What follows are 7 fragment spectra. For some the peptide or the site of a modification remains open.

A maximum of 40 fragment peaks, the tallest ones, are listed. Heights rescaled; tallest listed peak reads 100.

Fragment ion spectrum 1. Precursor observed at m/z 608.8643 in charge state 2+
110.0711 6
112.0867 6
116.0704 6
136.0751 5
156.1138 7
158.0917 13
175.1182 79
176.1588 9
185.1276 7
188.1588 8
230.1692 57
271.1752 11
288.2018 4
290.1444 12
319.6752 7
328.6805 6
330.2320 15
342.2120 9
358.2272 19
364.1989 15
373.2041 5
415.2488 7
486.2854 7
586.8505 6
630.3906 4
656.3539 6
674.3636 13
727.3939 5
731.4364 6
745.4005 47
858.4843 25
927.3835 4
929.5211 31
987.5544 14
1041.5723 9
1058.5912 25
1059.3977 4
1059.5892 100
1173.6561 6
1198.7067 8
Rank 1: [+229.1629]-QGATSAIALR
Confidence: 99%
Alternative assignments: -
Chemical formula: C49[13C]4H94N15[15N]O16
Fragment matches: 112.0867 [imm. R-NH3], 158.0917 [y1-NH3], 175.1182 [y1], 185.1276 [internal AI], 230.1692 [tag ion], 271.1752 [y2-NH3], 288.2018 [y2], 330.2320 [a1], 342.2120 [y3-NH3], 358.2272 [b1], 373.2041 [internal TSAI], 415.2488 [b2], 486.2854 [b3], 630.3906 [y6], 656.3539 [b5-H2O], 674.3636 [b5], 727.3939 [b6-H2O], 731.4364 [y7], 745.4005 [b6], 858.4843 [b7], 929.5211 [b8]

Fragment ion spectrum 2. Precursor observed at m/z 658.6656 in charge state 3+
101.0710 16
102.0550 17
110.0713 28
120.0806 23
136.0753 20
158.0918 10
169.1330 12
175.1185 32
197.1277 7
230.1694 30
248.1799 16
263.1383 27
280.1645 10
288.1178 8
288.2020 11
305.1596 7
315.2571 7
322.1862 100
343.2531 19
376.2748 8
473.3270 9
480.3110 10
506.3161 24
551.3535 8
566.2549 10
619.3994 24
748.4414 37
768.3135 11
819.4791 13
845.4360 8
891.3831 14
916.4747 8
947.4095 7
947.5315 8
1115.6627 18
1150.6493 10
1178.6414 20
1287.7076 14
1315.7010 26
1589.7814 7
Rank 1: [+229.1629]-IHAPNPTDGYN[+0.9840]EIFR
Confidence: 20%
Alternative assignments: [+229.1629]-IHAPN[+0.9840]PTDGYNEIFR (10%)
Fragment matches under the best match: 102.0550 [imm. E], 110.0713 [imm. H], 120.0806 [imm. F], 136.0753 [imm. Y], 158.0918 [y1-NH3], 175.1185 [y1], 230.1694 [tag ion], 305.1596 [y2-NH3], 315.2571 [a1], 322.1862 [y2], 343.2531 [b1], 480.3110 [b2], 551.3535 [b3]

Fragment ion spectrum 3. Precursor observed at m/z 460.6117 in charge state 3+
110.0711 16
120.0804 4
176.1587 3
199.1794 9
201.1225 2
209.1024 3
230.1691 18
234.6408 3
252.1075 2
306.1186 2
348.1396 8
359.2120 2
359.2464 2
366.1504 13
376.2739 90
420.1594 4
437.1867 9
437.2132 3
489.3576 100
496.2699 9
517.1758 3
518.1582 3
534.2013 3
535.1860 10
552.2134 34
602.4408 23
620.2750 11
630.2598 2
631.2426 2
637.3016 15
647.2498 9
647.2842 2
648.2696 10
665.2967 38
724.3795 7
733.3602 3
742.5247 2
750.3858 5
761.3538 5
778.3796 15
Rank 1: NNHADLLILK[+229.1629]
Confidence: 99%
Alternative assignments: -
Chemical formula: C59[13C]4H107N16[15N]O17
Fragment matches: 110.0711 [imm. H], 209.1024 [internal HA], 230.1691 [tag ion], 252.1075 [internal NH], 348.1396 [b3-H2O], 359.2464 [y1-NH3], 366.1504 [b3], 376.2739 [y1], 420.1594 [b4-NH3], 437.1867 [b4], 437.2132 [internal HADL], 489.3576 [y2], 534.2013 [b5-H2O], 535.1860 [b5-NH3], 552.2134 [b5], 602.4408 [y3], 637.3016 [a6], 647.2842 [b6-H2O], 648.2696 [b6-NH3], 665.2967 [b6], 750.3858 [a7], 761.3538 [b7-NH3], 778.3796 [b7]

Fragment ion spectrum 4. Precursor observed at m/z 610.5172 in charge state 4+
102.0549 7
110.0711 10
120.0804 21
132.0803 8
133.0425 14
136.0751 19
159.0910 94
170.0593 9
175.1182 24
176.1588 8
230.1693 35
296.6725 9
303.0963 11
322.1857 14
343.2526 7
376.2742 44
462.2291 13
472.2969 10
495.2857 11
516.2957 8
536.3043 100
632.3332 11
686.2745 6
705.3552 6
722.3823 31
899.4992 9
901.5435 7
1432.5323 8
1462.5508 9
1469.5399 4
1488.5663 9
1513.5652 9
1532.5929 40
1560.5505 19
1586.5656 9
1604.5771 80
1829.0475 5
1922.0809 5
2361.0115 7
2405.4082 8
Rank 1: [+229.1629]-LESTNC[+57.0215]C[+57.0215]EGNGDIWC[+57.0215]K[+229.1629] plus a calcium ion in place of two protons (+37.947 Da), site not determined
Confidence: 40%
Alternative assignments: -
Fragment matches: 102.0549 [imm. E], 133.0425 [imm. C(cam)], 159.0910 [imm. W], 230.1693 [tag ion], 343.2526 [b1], 376.2742 [y1], 472.2969 [b2], 536.3043 [y2], 705.3552 [y3-NH3], 722.3823 [y3], 1432.5323 [b10], 1488.5663 [y10-NH3], 1586.5656 [b12-H2O], 1604.5771 [b12]

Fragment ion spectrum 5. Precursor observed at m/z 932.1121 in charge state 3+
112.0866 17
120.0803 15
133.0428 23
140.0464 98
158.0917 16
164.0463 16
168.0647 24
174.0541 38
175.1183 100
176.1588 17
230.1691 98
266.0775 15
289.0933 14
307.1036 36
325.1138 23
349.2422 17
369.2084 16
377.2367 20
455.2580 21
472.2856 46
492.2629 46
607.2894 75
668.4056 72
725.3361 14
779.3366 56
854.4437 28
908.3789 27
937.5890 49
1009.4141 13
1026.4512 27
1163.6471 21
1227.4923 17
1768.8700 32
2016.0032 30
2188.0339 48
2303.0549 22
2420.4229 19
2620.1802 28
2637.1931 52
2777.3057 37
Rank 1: [+229.1629]-FDDGDETW[+31.9898]C[+57.0215]NLNEIRPVPLSR
Confidence: 90%
Alternative assignments: -
Chemical formula: C117[13C]4H185N32[15N]O41S
Fragment matches: 112.0866 [imm. R-NH3], 120.0803 [imm. F], 133.0428 [imm. C(cam)], 158.0917 [y1-NH3], 175.1183 [y1], 230.1691 [tag ion], 349.2422 [a1], 377.2367 [b1], 455.2580 [y4-NH3], 472.2856 [y4], 492.2629 [b2], 607.2894 [b3], 668.4056 [y6], 779.3366 [b5], 908.3789 [b6], 937.5890 [y8], 1163.6471 [y10-NH3], 1227.4923 [b8], 1768.8700 [y14-NH3], 2016.0032 [y16], 2188.0339 [y18], 2303.0549 [y19]

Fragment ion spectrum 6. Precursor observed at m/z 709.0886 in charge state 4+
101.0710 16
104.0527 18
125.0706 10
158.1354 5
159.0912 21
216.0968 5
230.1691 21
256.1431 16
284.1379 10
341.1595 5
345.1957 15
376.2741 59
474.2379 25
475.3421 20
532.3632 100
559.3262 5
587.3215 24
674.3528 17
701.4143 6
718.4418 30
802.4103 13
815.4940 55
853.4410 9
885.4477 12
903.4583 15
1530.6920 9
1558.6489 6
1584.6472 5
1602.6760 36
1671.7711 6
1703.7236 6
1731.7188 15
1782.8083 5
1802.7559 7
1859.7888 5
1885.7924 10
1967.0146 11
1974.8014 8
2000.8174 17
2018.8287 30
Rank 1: [+229.1629]-DEISQTMQSSLDEATDPWGVK[+229.1629] with a potassium ion in place of a proton (+37.956 Da); the site is not settled
Confidence: 90%
Alternative assignments: -
Fragment matches: 101.0710 [imm. Q], 104.0527 [imm. M], 159.0912 [imm. W], 216.0968 [internal SQ], 230.1691 [tag ion], 256.1431 [internal PW-CO], 284.1379 [internal PW], 341.1595 [internal PWG], 345.1957 [b1], 376.2741 [y1], 474.2379 [b2], 475.3421 [y2], 532.3632 [y3], 559.3262 [a3], 587.3215 [b3], 674.3528 [b4], 701.4143 [y4-NH3], 718.4418 [y4], 802.4103 [b5], 815.4940 [y5], 885.4477 [b6-H2O], 903.4583 [b6], 1602.6760 [b12], 1671.7711 [y13], 1703.7236 [a13], 1731.7188 [b13], 1782.8083 [y14-NH3], 1802.7559 [b14], 1885.7924 [b15-H2O], 2000.8174 [b16-H2O], 2018.8287 [b16]

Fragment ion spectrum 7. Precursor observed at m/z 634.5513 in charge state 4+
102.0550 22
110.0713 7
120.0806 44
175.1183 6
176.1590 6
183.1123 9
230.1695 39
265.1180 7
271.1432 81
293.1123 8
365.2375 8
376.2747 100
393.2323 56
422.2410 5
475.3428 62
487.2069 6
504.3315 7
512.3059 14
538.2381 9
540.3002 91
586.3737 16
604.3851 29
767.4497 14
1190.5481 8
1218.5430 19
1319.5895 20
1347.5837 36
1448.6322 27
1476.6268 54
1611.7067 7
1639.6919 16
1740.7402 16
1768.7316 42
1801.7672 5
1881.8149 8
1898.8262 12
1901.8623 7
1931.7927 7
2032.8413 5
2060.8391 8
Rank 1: [+229.1629]-YFPPGNFQEEYEYEVK[+229.1629] and a calcium ion in place of two protons (+37.947 Da), position not fixed by the fragments
Confidence: 90%
Alternative assignments: -
Fragment matches: 102.0550 [imm. E], 120.0806 [imm. F], 230.1695 [tag ion], 265.1180 [internal EY-CO], 293.1123 [internal EY], 365.2375 [a1], 376.2747 [y1], 393.2323 [b1], 475.3428 [y2], 512.3059 [a2], 540.3002 [b2], 586.3737 [y3-H2O], 604.3851 [y3], 767.4497 [y4], 1319.5895 [a9], 1347.5837 [b9], 1448.6322 [a10], 1476.6268 [b10], 1639.6919 [b11], 1740.7402 [a12], 1768.7316 [b12], 1801.7672 [y12], 1881.8149 [y13-NH3], 1898.8262 [y13], 1931.7927 [b13], 2032.8413 [a14], 2060.8391 [b14]

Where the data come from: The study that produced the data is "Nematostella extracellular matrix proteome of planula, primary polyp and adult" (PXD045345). The sample comes from Nematostella vectensis. For digestion, trypsin was used. What were the spectra measured on? Q Exactive.